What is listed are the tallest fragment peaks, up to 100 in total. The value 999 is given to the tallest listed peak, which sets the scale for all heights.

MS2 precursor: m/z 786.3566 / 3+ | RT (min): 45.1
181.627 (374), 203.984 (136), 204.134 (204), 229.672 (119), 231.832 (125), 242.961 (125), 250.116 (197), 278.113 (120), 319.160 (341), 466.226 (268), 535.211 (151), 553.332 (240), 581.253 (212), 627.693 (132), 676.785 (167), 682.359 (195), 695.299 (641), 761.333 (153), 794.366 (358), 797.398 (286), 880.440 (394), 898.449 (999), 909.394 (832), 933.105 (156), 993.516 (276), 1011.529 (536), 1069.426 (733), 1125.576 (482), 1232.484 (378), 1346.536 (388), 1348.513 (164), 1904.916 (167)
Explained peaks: 898.449 -> b(8) | 909.394 -> y(8) | 1069.426 -> y(9) | 695.299 -> y(6) | 1011.529 -> b(9) | 1125.576 -> b(10) | 880.440 -> b(8)-18 | 1346.536 -> y(11) | 1232.484 -> y(10) | 794.366 -> y(7) | 319.160 -> y(3) | 797.398 -> b(7) | 993.516 -> b(9)-18 | 466.226 -> y(4) | 553.332 -> b(5) | 581.253 -> y(5) | 204.134 -> y(2) | 250.116 -> internal NY-28 | 535.211 -> y(9)^2 | 278.113 -> internal NY
Ranking:
1. KPVDIEDTINYC[Carbamidomethyl]DVNDFN[Deamidated]GK	99%
Modified residues: carbamidomethylation on C12 and deamidation on N18
Molecular formula: C101H153N25O38S
Calculated mass: 2356.0529 Da
Backbone bonds with an ion: 13 of 19
Species: Saccharomyces cerevisiae
Measured neutral mass: 2356.048 Da
Stretches of unproven order: K1-I5, E6-D7, G19-K20

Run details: Sample origin: Saccharomyces cerevisiae. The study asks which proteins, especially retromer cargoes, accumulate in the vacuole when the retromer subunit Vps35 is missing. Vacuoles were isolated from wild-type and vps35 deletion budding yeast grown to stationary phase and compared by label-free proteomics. Conditions of this sample: strain: BY4741; material: isolated vacuoles; genotype: vps35 deletion; time: stationary phase. The digestion used trypsin. Spectra from Orbitrap Eclipse, fragmentation method HCD.